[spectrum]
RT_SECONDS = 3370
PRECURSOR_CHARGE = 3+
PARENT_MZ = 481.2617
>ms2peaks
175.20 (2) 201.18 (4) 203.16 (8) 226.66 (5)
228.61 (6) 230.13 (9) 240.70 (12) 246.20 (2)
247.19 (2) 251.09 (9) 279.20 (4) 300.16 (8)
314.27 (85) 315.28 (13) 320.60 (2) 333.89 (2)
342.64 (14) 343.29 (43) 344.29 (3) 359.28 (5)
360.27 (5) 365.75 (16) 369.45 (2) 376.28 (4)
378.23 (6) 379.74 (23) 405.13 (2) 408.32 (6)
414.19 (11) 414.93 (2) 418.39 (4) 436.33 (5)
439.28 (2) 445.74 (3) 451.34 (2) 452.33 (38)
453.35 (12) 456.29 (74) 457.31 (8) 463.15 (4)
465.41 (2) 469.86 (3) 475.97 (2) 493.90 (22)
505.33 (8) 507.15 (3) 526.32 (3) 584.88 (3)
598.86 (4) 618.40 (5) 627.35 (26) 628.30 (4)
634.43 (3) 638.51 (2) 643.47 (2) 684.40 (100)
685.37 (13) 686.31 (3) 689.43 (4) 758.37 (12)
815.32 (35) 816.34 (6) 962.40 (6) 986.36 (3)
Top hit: (+229.16)-IHFMC(+125.05)PLAR
Conf.: 0.99
Mods: a TMT 6/10/11-plex tag on the N-terminus and N-ethylmaleimide on C5
Formula: C63[13C]4H105N16[15N]O14S2
Monoisotopic mass: 1440.7573 Da
Mass error: +4.1 ppm
Explained intensity: 69%
Bonds covered: 7 of 8
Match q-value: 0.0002
Protein match: Testis-expressed protein 264 homolog (Tex264, E9Q137)
Protein positions: 178-186
Organism: Mus musculus
Order not shown by the fragments: I1-H2
Annotation: 175.20 y1, 228.61 y4^2, 240.70 b2^2, 246.20 y2, 314.27 b3^2, 342.64 y5^2, 359.28 y3, 379.74 b4^2, 408.32 y6^2, 439.28 y4-NH3, 452.33 a2, 456.29 y4, 457.31 y4+i, 493.90 b5^2, 598.86 b7^2, 627.35 b3, 628.30 b3+i, 634.43 b8^2, 684.40 y5, 685.37 y5+i, 758.37 b4, 815.32 y6, 816.34 y6+i, 962.40 y7, 986.36 b5

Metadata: Sample source (organism): Mus musculus. enzyme=trypsin. Fragment spectra were generated by CID and measured on LTQ Orbitrap Velos. Expect fragment mass errors of up to 0.5 m/z.